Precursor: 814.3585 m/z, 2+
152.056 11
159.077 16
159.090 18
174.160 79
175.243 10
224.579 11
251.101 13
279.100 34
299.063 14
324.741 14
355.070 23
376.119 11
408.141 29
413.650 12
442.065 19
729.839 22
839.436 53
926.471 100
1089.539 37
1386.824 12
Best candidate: YDEMYSPYLGSFR, 90%
Formula: C75H102N16O23S
Calculated monoisotopic mass: 1626.7024 Da
Share of listed intensity explained: 52%
Bonds covered: 5 of 12
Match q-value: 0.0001
Protein: Uncharacterized protein (B0379.1, Q9XU45)
Taxon: Caenorhabditis elegans
Ions assigned: {"a2": 251.101, "b2": 279.100, "int. DEM": 376.119, "b3": 408.141, "y7": 839.436, "y8": 926.471, "y9": 1089.539}

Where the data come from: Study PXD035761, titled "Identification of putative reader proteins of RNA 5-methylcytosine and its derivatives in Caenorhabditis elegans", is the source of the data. Source species: Caenorhabditis elegans. Sample details: material: whole worm lysate, RNA bait pulldown; time: gravid adult; medium: NGM plates with E. coli HB101. Digestion was done with trypsin. What were the spectra measured on? Q Exactive. Peaks come from MaxQuant's processed lists, in which most multiply charged fragments are given as 1+.